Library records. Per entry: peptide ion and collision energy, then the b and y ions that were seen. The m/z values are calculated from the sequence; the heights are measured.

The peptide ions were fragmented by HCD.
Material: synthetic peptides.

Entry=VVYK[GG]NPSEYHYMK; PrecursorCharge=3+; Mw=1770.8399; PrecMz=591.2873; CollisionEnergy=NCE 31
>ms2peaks
Mz=147.113, h=53, ann=y(1)
Mz=199.144, h=46, ann=b(2)
Mz=278.153, h=12, ann=y(2)
Mz=441.217, h=22, ann=y(3)
Mz=527.737, h=27, ann=y(8) 2+
Mz=578.276, h=18, ann=y(4)
Mz=584.758, h=7, ann=y(9) 2+
Mz=604.345, h=4, ann=b(4)
Mz=705.827, h=29, ann=y(10) 2+
Mz=718.388, h=6, ann=b(5)
Mz=741.339, h=26, ann=y(5)
Mz=787.359, h=93, ann=y(11) 2+
Mz=836.893, h=18, ann=y(12) 2+
Mz=870.381, h=21, ann=y(6)
Mz=957.413, h=17, ann=y(7)
Mz=1054.466, h=100, ann=y(8)
Mz=1168.509, h=60, ann=y(9)

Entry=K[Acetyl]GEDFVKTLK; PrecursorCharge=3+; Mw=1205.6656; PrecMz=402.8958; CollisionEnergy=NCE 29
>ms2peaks
Mz=147.113, h=84, ann=y(1)
Mz=228.134, h=40, ann=b(2)
Mz=245.173, h=13, ann=y(4) 2+
Mz=260.197, h=40, ann=y(2)
Mz=294.708, h=11, ann=y(5) 2+
Mz=357.177, h=42, ann=b(3)
Mz=361.245, h=82, ann=y(3)
Mz=368.242, h=44, ann=y(6) 2+
Mz=425.755, h=36, ann=y(7) 2+
Mz=472.204, h=93, ann=b(4)
Mz=474.245, h=21, ann=b(8) 2+
Mz=489.340, h=100, ann=y(4)
Mz=490.277, h=16, ann=y(8) 2+
Mz=518.787, h=100, ann=y(9) 2+
Mz=588.408, h=55, ann=y(5)
Mz=619.272, h=41, ann=b(5)
Mz=718.341, h=15, ann=b(6)
Mz=735.476, h=28, ann=y(6)
Mz=850.503, h=49, ann=y(7)
Mz=947.483, h=7, ann=b(8)

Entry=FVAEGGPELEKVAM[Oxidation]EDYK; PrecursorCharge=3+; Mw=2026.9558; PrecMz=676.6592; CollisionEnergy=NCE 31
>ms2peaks
Mz=147.113, h=9, ann=y(1)
Mz=247.144, h=42, ann=b(2)
Mz=310.176, h=39, ann=y(2)
Mz=318.181, h=9, ann=b(3)
Mz=425.203, h=6, ann=y(3)
Mz=447.224, h=1, ann=b(4)
Mz=554.246, h=5, ann=y(4)
Mz=701.281, h=4, ann=y(5)
Mz=734.355, h=15, ann=y(12) 2+
Mz=762.866, h=8, ann=y(13) 2+
Mz=772.318, h=11, ann=y(6)
Mz=791.377, h=40, ann=y(14) 2+
Mz=855.898, h=21, ann=y(15) 2+
Mz=859.901, h=35, ann=b(16) 2+
Mz=871.387, h=9, ann=y(7)
Mz=891.417, h=100, ann=y(16) 2+
Mz=940.951, h=5, ann=y(17) 2+
Mz=941.432, h=7, ann=b(17) 2+
Mz=999.482, h=9, ann=y(8)
Mz=1128.524, h=10, ann=y(9)
Mz=1241.608, h=4, ann=y(10)

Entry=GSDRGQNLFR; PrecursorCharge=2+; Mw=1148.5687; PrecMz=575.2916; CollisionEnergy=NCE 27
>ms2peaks
Mz=145.061, h=2, ann=b(2)
Mz=175.119, h=50, ann=y(1)
Mz=322.187, h=9, ann=y(2)
Mz=358.160, h=2, ann=b(7) 2+
Mz=414.702, h=5, ann=b(8) 2+
Mz=416.189, h=12, ann=b(4)
Mz=435.271, h=5, ann=y(3)
Mz=445.751, h=100, ann=y(7) 2+
Mz=473.210, h=2, ann=b(5)
Mz=503.265, h=8, ann=y(8) 2+
Mz=549.314, h=7, ann=y(4)
Mz=601.269, h=4, ann=b(6)
Mz=677.373, h=5, ann=y(5)
Mz=715.312, h=10, ann=b(7)
Mz=734.394, h=25, ann=y(6)
Mz=828.396, h=21, ann=b(8)
Mz=975.464, h=33, ann=b(9)

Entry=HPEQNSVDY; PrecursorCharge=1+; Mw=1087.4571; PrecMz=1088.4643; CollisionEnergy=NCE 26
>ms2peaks
Mz=235.119, h=34, ann=b(2)
Mz=297.108, h=2, ann=y(2)
Mz=364.162, h=9, ann=b(3)
Mz=483.209, h=1, ann=y(4)
Mz=492.220, h=12, ann=b(4)
Mz=597.251, h=5, ann=y(5)
Mz=606.263, h=12, ann=b(5)
Mz=693.295, h=10, ann=b(6)
Mz=725.310, h=17, ann=y(6)
Mz=792.363, h=28, ann=b(7)
Mz=854.353, h=29, ann=y(7)
Mz=907.390, h=55, ann=b(8)
Mz=951.405, h=100, ann=y(8)